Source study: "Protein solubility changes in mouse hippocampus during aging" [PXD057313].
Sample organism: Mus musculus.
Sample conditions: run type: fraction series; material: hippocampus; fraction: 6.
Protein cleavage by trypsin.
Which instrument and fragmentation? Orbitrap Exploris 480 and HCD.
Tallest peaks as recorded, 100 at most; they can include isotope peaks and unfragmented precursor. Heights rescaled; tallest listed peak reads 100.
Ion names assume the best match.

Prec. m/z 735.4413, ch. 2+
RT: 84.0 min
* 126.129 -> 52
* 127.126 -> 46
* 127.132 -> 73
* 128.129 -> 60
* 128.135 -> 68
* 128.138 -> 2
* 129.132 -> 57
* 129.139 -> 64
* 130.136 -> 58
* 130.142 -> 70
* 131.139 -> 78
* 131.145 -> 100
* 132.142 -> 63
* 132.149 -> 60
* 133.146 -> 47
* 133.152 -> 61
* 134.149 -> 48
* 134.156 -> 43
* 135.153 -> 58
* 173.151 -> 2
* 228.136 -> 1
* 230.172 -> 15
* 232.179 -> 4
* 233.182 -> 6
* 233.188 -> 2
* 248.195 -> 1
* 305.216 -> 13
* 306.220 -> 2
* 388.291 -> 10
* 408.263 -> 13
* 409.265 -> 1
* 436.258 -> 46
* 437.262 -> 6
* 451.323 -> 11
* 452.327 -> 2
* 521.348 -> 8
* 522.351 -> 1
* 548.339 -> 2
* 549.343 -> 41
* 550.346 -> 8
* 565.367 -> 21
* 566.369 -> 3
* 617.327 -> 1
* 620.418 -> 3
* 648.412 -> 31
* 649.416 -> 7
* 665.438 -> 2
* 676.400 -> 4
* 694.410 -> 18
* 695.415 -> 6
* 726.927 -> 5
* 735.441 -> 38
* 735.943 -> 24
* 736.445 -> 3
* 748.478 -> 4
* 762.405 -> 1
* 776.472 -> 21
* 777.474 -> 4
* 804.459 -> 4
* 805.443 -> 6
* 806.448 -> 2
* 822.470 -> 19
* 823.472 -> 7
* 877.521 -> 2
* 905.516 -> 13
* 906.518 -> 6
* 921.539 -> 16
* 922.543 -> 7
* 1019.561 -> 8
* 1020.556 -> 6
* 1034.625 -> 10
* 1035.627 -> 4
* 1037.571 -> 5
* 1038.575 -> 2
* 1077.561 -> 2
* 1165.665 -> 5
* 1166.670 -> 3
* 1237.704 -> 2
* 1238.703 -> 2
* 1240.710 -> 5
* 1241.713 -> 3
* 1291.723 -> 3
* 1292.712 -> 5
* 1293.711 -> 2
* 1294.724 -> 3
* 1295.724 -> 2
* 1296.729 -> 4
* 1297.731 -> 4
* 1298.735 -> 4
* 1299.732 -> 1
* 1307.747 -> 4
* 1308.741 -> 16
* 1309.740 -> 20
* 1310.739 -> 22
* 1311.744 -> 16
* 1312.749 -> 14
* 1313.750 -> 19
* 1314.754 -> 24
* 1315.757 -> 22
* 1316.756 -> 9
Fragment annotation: 131.145 tag reporter | 131.139 tag reporter | 127.132 tag reporter | 130.142 tag reporter | 128.135 tag reporter | 129.139 tag reporter | 132.142 tag reporter | 133.152 tag reporter | 128.129 tag reporter | 132.149 tag reporter | 130.136 tag reporter | 135.153 tag reporter | 129.132 tag reporter | 126.129 tag reporter | 134.149 tag reporter | 133.146 tag reporter | 436.258 b1 | 127.126 tag reporter | 134.156 tag reporter | 549.343 b2 | 735.441 precursor++ | 648.412 b3 | 735.943 precursor++ 13C | 776.472 b4 | 565.367 y2 | 822.470 y4 | 694.410 y3 | 921.539 y5 | 305.216 tag ion | 408.263 a1 | 905.516 b5 | 451.323 y1 | 1034.625 y6 | 1019.561 b6 | 521.348 a2 | 550.346 b2 13C | 922.543 y5 13C | 649.416 b3 13C | 823.472 y4 13C | 437.262 b1 13C | 805.443 y4-NH3 | 906.518 b5 13C | 695.415 y3 13C | 1020.556 b6 13C | 726.927 precursor-NH3++ | 676.400 y3-H2O | 1035.627 y6 13C | 804.459 y4-H2O | 748.478 a4 | 777.474 b4 13C | 736.445 precursor++ 13C2 | 566.369 y2 13C | 620.418 a3 | 548.339 y2-NH3 | 806.448 y4-NH3 13C | 128.138 tag reporter | 306.220 tag ion 13C | 452.327 y1 13C | 877.521 a5 | 522.351 a2 13C | 228.136 int. VQ | 409.265 a1 13C
Potential peptides: {"[+304.2071]-MIVQENK[+304.2071]": 0.99}
Modifications: a TMTpro tag on the N-terminus and a TMTpro tag on K7 | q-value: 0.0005